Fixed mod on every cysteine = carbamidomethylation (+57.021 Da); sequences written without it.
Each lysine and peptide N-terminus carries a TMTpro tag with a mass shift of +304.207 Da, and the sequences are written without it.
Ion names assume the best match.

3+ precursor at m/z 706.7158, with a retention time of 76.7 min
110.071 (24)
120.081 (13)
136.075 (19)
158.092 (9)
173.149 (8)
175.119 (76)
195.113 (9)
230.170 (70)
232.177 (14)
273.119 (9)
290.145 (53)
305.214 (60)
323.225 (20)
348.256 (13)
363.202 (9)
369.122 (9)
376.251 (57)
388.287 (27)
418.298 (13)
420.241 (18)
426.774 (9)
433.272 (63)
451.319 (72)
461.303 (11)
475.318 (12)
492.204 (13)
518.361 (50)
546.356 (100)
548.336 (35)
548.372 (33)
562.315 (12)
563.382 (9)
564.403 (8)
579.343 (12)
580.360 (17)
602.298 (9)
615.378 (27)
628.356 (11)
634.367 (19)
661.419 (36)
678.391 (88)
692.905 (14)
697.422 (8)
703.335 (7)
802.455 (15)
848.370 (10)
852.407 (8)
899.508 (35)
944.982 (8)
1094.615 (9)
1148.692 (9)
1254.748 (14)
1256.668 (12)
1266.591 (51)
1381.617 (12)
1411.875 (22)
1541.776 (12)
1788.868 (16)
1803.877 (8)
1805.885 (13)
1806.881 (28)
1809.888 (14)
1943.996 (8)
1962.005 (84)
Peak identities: {"immonium F": 120.081, "y1-NH3": 158.092, "y1": 175.119, "y2-NH3": 273.119, "y2": 290.145, "whole tag": 305.214, "b2²⁺": 426.774, "y4": 492.204, "b5²⁺": 579.343, "b7²⁺": 692.905, "y7": 848.370, "y11": 1266.591, "y12": 1381.617}
Interpretation: KDGTFLNLESDDR (0.99)
Calculated mass: 2117.1250 Da | Mass error: +0.3 ppm | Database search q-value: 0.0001 | Protein's organism: Mus musculus | Precursor neutral mass: 2117.126 Da

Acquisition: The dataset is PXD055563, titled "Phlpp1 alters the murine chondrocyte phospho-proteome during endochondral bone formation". Derived from Mus musculus. The protease used was trypsin. Instrument for these spectra: Orbitrap Fusion Lumos.